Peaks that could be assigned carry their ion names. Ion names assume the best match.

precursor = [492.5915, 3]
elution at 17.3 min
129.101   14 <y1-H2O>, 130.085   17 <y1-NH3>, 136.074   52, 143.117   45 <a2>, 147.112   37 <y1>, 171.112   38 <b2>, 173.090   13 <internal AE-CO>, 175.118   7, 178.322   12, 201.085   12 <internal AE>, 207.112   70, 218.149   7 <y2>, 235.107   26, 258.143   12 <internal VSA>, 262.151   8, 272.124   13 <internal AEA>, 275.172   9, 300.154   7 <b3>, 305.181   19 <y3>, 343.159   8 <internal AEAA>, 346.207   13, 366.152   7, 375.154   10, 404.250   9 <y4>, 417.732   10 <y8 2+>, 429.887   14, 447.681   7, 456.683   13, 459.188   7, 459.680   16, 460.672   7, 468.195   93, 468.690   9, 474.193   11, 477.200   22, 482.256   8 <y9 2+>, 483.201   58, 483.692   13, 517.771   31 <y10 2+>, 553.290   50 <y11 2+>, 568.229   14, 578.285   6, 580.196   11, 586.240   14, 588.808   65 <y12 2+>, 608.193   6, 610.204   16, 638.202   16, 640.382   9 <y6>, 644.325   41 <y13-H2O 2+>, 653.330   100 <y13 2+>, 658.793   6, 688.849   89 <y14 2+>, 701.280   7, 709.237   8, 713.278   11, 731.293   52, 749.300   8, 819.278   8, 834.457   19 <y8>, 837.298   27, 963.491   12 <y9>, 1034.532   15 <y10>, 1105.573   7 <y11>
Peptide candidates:
1. VAEAAAEGHHVVSAK, 99%
PTMs: none
Calculated mass: 1474.7528 Da
Intensity explained: 50%
Bonds covered: 12 of 14
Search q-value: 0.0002

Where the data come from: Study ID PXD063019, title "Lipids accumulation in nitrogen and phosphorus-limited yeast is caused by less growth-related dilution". The study covers Yarrowia lipolytica and Rhodotorula toruloides. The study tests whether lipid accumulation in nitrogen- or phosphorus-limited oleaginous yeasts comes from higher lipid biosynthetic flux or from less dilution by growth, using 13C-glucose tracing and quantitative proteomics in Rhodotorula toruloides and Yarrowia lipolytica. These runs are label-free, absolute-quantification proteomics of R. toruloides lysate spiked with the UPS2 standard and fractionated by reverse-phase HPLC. Experimental condition: strain: IFO0880; material: cells; method: label-free data-dependent acquisition, Orbitrap Fusion Lumos. Proteolytic enzyme: trypsin. Fragment ions were generated by HCD.